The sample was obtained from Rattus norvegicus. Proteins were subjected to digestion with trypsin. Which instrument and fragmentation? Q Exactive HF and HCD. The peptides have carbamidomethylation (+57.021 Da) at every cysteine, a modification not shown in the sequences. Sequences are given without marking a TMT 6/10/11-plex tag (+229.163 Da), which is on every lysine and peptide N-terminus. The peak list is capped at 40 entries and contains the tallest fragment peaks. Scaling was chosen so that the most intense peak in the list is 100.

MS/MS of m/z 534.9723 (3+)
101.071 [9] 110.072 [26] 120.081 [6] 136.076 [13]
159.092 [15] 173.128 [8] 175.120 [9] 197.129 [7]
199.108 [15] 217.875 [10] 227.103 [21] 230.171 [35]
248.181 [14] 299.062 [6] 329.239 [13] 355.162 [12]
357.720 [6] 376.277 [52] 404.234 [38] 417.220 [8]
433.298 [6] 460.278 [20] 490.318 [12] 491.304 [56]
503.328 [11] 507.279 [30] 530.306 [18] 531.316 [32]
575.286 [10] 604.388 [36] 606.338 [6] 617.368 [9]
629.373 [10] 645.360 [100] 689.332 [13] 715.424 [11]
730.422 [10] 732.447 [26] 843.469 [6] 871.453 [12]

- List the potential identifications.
  1. VMANPEQIDK (confidence 99%)

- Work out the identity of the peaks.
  [(101.071, "imm(Q)"), (199.108, "internal-PE-CO"), (227.103, "internal-PE"), (230.171, "whole tag"), (329.239, "b1"), (355.162, "internal-PEQ"), (357.720, "y4-H2O^2"), (376.277, "y1"), (460.278, "b2"), (491.304, "y2"), (531.316, "b3"), (604.388, "y3"), (617.368, "a4"), (645.360, "b4"), (715.424, "y4-NH3"), (732.447, "y4"), (871.453, "b6")]

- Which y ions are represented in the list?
  y1, y2, y3 and y4.

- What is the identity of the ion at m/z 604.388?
  The identity of the m/z 604.388 peak is y3: the last 3 residues (IDK), charge 1+.

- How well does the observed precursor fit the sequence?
  Calculation gives m/z 534.9690, hence an error of +6.1 ppm.

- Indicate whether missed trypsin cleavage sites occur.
  Missed sites: 0.